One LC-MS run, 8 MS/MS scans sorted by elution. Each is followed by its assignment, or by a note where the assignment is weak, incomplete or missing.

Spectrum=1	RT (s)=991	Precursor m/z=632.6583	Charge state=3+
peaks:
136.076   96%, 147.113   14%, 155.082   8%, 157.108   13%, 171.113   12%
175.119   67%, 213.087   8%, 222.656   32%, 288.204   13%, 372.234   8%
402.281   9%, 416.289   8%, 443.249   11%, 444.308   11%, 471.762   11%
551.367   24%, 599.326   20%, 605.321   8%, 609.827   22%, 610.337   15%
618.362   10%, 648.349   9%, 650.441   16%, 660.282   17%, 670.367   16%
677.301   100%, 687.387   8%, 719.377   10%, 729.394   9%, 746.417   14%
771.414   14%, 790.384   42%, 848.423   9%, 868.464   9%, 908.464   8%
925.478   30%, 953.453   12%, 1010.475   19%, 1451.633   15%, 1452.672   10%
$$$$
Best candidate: RQYNDLYGPTAGDRIR picked at isotope +1 (confidence 99%)
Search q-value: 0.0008 | From protein: Urease subunit alpha (ureC, A0A0K2G9Q9) | Taxon: Nitrospira moscoviensis | Order taken from the database: R1-D5, P9-T10, A11-D13
Fragment matches: 136.076 = imm. Y; 155.082 = internal GP; 157.108 = y1-H2O; 175.119 = y1; 222.656 = y3^2; 288.204 = y2; 443.249 = y8^2; 444.308 = y3; 471.762 = y9^2; 599.326 = y5-NH3; 609.827 = y11^2; 660.282 = b5-NH3; 670.367 = y6-NH3; 677.301 = b5; 687.387 = y6; 771.414 = y7-NH3; 790.384 = b6; 868.464 = y8-NH3; 925.478 = y9-NH3; 953.453 = b7; 1010.475 = b8; 1451.633 = b13

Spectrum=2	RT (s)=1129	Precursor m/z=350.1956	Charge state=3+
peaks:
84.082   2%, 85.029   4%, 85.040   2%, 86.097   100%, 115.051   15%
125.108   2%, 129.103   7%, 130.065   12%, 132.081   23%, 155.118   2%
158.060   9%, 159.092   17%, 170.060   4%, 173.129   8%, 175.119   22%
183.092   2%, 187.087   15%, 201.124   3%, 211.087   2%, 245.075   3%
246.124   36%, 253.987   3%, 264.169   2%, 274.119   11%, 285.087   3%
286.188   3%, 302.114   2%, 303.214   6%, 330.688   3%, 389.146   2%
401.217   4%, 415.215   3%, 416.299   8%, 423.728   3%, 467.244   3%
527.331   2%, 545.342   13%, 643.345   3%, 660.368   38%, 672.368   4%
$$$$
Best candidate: LSWDEIKR picked at isotope +2 (confidence 99%)
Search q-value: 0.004 | From protein: Putative Nitrite oxidoreductase, alpha subunit (NITMOv2_4538, A0A0K2GJY5) | Taxon: Nitrospira moscoviensis | Order taken from the database: none
Fragment matches: 84.082 = imm. K-NH3; 86.097 = imm. L/I; 159.092 = imm. W; 173.129 = a2; 175.119 = y1; 201.124 = b2; 245.075 = internal DE; 246.124 = internal SW-CO; 264.169 = y4-H2O^2; 274.119 = internal SW; 286.188 = y2-NH3; 302.114 = internal WD; 303.214 = y2; 330.688 = y5^2; 389.146 = internal SWD; 415.215 = y6-NH3^2; 416.299 = y3; 423.728 = y6^2; 467.244 = y7^2; 527.331 = y4-H2O; 545.342 = y4; 643.345 = y5-NH3; 660.368 = y5

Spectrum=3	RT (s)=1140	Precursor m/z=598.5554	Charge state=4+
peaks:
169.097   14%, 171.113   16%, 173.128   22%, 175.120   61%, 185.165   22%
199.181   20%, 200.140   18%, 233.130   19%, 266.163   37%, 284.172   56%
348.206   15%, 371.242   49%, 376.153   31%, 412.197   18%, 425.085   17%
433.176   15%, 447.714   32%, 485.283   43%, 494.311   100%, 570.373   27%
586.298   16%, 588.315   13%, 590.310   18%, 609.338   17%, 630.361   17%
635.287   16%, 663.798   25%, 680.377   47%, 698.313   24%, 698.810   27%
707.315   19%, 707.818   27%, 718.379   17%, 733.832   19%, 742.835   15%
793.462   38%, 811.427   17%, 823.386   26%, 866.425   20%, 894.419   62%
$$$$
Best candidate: GQRHDTQAPYDGSALIADPIHK picked at isotope +1 (confidence 99%)
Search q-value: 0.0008 | From protein: HD/PDEase domain-containing protein (NITMOv2_3545, A0A0K2GH56) | Taxon: Nitrospira moscoviensis | Order taken from the database: G1-Q7, P9-D11, P19-I20, H21-K22
Fragment matches: 169.097 = internal AP; 266.163 = y2-H2O; 284.172 = y2; 348.206 = internal PIH; 376.153 = internal PYD; 412.197 = b7^2; 433.176 = internal PYDG; 447.714 = b8^2; 494.311 = y4; 609.338 = y5; 635.287 = b11^2; 663.798 = b12^2; 680.377 = y6; 698.313 = b13-H2O^2; 698.810 = b13-NH3^2; 707.315 = b13^2; 707.818 = b13^2 isotope; 733.832 = b14-H2O^2; 742.835 = b14^2; 793.462 = y7; 823.386 = b7; 866.425 = a8; 894.419 = b8

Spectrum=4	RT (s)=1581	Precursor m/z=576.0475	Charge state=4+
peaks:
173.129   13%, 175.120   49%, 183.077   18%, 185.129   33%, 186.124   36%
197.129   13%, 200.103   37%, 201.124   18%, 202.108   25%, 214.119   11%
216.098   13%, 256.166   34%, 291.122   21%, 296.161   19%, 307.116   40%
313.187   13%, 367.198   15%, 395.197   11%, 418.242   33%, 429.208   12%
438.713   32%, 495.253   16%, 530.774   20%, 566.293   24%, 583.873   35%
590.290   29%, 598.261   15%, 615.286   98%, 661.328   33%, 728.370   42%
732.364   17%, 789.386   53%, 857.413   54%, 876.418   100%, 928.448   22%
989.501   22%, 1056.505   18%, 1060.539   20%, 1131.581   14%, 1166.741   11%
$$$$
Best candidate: QRNTDLEAQLAALSGAAGDKDR picked at isotope +1 (confidence 99%)
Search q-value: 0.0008 | From protein: Putative Outer membrane protein, OmpA/MotB family (NITMOv2_0198, A0A0K2G6R5) | Taxon: Nitrospira moscoviensis | Order taken from the database: Q1-D5, G18-D19, K20-D21
Fragment matches: 173.129 = internal LS-CO; 175.120 = y1; 185.129 = internal LA; 200.103 = internal AQ; 201.124 = internal LS; 216.098 = internal NT; 256.166 = internal LAA; 313.187 = internal AQL; 395.197 = y8^2; 418.242 = y3; 429.208 = b7^2; 438.713 = y9^2; 495.253 = y10^2; 530.774 = y11^2; 566.293 = y12^2; 590.290 = y5; 598.261 = b5-NH3; 615.286 = b5; 661.328 = y6; 728.370 = b6; 732.364 = y7; 789.386 = y8; 857.413 = b7; 876.418 = y9; 928.448 = b8; 989.501 = y10; 1056.505 = b9; 1060.539 = y11; 1131.581 = y12

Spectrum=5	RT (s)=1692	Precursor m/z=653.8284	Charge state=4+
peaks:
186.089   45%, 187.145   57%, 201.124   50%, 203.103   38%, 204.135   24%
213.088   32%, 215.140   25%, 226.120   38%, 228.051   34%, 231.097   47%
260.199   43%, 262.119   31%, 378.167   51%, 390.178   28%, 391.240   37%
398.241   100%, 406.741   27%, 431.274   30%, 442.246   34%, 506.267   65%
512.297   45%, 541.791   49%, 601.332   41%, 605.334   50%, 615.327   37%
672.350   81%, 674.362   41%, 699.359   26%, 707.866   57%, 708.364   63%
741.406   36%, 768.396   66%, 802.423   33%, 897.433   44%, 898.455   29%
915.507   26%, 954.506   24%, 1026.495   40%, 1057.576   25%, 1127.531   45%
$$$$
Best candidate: VRADK[+57.0215]NVNAGFNAATEEYVDMIK (confidence 60%); or [+57.0215]-VRADKNVNAGFNAATEEYVDMIK (confidence 10%)
Localization is not certain.
Fragment matches under the best match: 186.089 = internal NA; 203.103 = internal TE-CO; 213.088 = internal TE-H2O; 231.097 = internal TE; 260.199 = y2; 262.119 = internal FN; 378.167 = internal YVD; 390.178 = internal NAGF; 391.240 = y3; 442.246 = b4; 506.267 = y4; 541.791 = b10^2; 605.334 = y5; 615.327 = b11^2; 672.350 = b12^2; 699.359 = b13-NH3^2; 707.866 = b13^2; 708.364 = b13^2 isotope; 741.406 = b6; 768.396 = y6; 897.433 = y7; 954.506 = b8; 1026.495 = y8; 1127.531 = y9

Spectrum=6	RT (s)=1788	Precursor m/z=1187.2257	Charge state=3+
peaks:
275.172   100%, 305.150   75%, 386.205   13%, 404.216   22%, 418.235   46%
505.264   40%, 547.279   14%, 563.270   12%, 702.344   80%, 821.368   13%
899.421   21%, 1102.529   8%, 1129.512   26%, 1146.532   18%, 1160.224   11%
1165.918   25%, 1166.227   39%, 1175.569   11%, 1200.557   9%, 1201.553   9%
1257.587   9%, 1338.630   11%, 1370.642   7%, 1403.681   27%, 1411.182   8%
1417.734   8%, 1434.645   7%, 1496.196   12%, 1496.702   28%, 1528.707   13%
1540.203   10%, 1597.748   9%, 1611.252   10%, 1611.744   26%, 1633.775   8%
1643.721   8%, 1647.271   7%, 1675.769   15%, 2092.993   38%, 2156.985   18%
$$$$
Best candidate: [+27.9949]-YLIEEGGIDRTM[+15.9949]ISAGGYADTRPVESNDTEAGK (confidence 40%)
Fragment matches: 275.172 = y3; 305.150 = b2; 386.205 = y4-H2O; 404.216 = y4; 418.235 = b3; 505.264 = y5; 547.279 = b4; 702.344 = y13^2; 821.368 = y8; 1129.512 = b21^2; 1146.532 = y11; 1403.681 = y13; 2092.993 = b20-CH4SO; 2156.985 = b20

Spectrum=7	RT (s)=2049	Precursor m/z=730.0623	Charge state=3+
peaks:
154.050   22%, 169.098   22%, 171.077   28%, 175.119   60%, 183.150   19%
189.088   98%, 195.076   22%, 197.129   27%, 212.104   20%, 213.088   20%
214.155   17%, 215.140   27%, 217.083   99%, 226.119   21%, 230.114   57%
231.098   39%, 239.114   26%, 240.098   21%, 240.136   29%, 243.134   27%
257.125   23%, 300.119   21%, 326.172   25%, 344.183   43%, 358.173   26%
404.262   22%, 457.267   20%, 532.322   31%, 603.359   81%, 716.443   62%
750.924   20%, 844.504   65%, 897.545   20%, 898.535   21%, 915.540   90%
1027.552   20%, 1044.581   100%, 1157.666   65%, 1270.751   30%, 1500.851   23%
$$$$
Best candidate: SETQQLTELLEAQLAQTKR picked at isotope +1 (confidence 99%)
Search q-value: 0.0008 | From protein: Lipoprotein (NITMOv2_3711, A0A0K2GGL1) | Taxon: Nitrospira moscoviensis | Order taken from the database: S1-E2, T3-L6, T7-E8, T17-K18
Fragment matches: 175.119 = y1; 189.088 = a2; 197.129 = internal LT-H2O; 212.104 = internal TQ-H2O; 213.088 = internal ET-H2O; 215.140 = internal LT; 217.083 = b2; 230.114 = internal TQ; 231.098 = internal ET; 243.134 = internal EL; 257.125 = internal QQ; 300.119 = b3-H2O; 326.172 = internal LTE-H2O; 344.183 = internal LTE; 358.173 = internal TQQ; 404.262 = y3; 457.267 = internal LTEL; 532.322 = y4; 603.359 = y5; 716.443 = y6; 750.924 = y13^2; 844.504 = y7; 915.540 = y8; 1027.552 = y9-NH3; 1044.581 = y9; 1157.666 = y10; 1270.751 = y11; 1500.851 = y13

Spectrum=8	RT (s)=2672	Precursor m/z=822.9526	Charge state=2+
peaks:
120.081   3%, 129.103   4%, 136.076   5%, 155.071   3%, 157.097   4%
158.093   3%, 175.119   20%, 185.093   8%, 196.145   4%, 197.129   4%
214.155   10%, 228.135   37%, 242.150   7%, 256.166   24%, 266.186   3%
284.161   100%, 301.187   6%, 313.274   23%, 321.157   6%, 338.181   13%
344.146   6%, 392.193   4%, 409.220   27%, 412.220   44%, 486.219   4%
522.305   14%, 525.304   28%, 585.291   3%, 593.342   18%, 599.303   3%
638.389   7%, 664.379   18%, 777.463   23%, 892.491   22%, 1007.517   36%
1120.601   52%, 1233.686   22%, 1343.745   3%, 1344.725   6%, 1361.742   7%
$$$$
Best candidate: [+27.9949]-GVVQILDDLAALAYR (confidence 90%)
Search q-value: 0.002 | From protein: Viral histone-like protein (hupB, A0A0K2GIF8) | Taxon: Nitrospira moscoviensis | Order taken from the database: G1-V2
Fragment matches: 136.076 = imm. Y; 157.097 = a2; 158.093 = y1-NH3; 175.119 = y1; 185.093 = b2; 214.155 = internal QI-CO; 228.135 = internal VQ; 242.150 = internal QI; 256.166 = a3; 284.161 = b3; 321.157 = y2-NH3; 338.181 = y2; 344.146 = internal LDD; 392.193 = y3-NH3; 409.220 = y3; 412.220 = b4; 522.305 = y4; 525.304 = b5; 593.342 = y5; 638.389 = b6; 664.379 = y6; 777.463 = y7; 892.491 = y8; 1007.517 = y9; 1120.601 = y10; 1233.686 = y11; 1343.745 = y12-H2O; 1344.725 = y12-NH3; 1361.742 = y12

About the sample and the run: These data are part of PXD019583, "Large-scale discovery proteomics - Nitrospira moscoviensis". The sample analysed here came from Nitrospira moscoviensis. The proteins underwent trypsin digestion. Note that the instrument was Q Exactive.